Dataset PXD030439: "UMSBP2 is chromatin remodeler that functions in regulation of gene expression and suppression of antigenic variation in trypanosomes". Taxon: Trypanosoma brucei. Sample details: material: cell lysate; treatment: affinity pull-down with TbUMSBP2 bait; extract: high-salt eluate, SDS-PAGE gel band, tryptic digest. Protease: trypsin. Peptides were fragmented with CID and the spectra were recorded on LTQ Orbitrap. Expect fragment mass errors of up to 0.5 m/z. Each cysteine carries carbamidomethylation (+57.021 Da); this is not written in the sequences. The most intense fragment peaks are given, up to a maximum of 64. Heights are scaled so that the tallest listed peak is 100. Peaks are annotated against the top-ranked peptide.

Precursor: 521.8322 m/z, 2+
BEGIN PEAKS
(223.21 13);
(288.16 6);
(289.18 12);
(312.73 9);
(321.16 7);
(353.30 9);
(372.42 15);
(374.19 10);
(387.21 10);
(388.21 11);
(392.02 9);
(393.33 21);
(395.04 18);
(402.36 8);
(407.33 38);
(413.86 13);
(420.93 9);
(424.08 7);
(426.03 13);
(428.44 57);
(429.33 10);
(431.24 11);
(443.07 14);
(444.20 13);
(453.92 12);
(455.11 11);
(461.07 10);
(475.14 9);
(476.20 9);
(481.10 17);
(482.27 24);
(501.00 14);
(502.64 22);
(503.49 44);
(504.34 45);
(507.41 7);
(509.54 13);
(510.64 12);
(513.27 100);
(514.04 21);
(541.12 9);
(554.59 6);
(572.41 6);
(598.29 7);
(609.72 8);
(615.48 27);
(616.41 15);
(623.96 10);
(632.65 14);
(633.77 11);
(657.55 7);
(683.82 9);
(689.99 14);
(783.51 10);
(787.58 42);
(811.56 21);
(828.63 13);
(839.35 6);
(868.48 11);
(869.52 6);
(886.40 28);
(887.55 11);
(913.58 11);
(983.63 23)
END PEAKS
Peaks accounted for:
428.44 → y4
321.16 → y6^2
787.58 → y7
615.48 → b5
811.56 → b7
868.48 → b8
598.29 → b5-NH3
513.27 → p-H2O^2
429.33 → y4+i
First choice: RVFVLPVGR (prob. 99%)
Modified residues: none
Elemental formula: C49H83N15O10
Share of listed intensity explained: 27%
Bonds covered: 5 of 8
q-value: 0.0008
Source protein: Aspartate aminotransferase (Tb10.70.3710, Q38BN3)
Position in protein: 367-375
Taxon: Trypanosoma brucei
Neutral mass: 1041.650 Da
Residues whose order the peaks leave open: R1-V2, V4-L5, P6-V7